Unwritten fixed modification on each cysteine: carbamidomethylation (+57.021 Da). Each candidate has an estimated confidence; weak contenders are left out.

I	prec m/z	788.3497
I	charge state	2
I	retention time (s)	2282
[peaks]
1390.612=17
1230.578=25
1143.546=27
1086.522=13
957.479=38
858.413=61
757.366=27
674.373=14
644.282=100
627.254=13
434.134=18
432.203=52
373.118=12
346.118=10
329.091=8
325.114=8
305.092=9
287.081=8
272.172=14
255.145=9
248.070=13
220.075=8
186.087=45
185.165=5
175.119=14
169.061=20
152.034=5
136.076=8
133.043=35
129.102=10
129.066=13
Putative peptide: GQCSGEVTLPDCPR
P(correct): 0.99
Formula: C62H102N20O24S2
Calculated monoisotopic mass: 1574.6817 Da
Precursor mass error: +2.0 ppm
Source protein: Afamin (AFM, F7B3I5)
Residues: 75-88
Species: Equus caballus
Precursor neutral mass: 1574.685 Da
Order not shown by the fragments: G1-Q2, P10-D11
Annotated peaks:
- y_5, 644.282
- y_7, 858.413
- y_3, 432.203
- b_2, 186.087
- y_8, 957.479
- C(cam) immonium, 133.043
- y_10, 1143.546
- y_6, 757.366
- y_11, 1230.578
- b_2-17, 169.061
- int(CSGE), 434.134
- y_12, 1390.612
- y_2, 272.172
- y_1, 175.119
- y_9, 1086.522
- y_5-17, 627.254
- int(CS), 248.070
- int(PDC), 373.118
- b_3, 346.118
- int(CSG), 305.092
- y_2-17, 255.145
- int(CS-28), 220.075
- b_3-17, 329.091
- int(CSG-18), 287.081

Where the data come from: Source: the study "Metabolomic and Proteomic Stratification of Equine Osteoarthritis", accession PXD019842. Sampled organism(s): Equus caballus. The sample: material: synovial fluid; extract: ProteoMiner depleted. For digestion, trypsin was used. What were the spectra measured on? Q Exactive.